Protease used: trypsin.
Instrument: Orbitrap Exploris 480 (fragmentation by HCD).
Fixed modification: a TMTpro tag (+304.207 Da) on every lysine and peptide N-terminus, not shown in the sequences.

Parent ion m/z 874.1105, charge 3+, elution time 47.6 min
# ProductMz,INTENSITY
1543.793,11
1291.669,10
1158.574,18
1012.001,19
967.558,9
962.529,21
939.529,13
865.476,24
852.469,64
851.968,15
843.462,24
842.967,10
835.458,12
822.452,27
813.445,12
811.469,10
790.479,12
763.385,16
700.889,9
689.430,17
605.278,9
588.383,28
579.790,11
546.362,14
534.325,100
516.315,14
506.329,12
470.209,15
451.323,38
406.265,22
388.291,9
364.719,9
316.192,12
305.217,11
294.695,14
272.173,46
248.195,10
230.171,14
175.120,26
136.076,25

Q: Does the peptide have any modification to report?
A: Yes. Reportable: oxidation on M5.

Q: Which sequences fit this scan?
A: TQPPM[Oxidation]QYYNSQGDTTHK
Estimated confidence: very high

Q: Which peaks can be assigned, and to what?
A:
immonium Y: 136.076
y2^2: 294.695
cleaved tag: 305.217
b1: 406.265
y1: 451.323
internal QPPM[Oxidation]: 470.209
a2: 506.329
b2-H2O: 516.315
b2: 534.325
y2: 588.383
y3: 689.430
y4: 790.479
b5-CH4SO: 811.469
b6-CH4SO: 939.529
y6: 962.529
y9: 1291.669

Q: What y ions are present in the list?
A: y1, y2, y3, y4, y6 and y9.

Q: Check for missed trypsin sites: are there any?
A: The peptide contains none.

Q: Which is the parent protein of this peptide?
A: Plakophilin-4 (Pkp4, Q68FH0), residues 1064 to 1080.

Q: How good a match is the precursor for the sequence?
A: The m/z calculates to 874.1034, so the error is +8.1 ppm.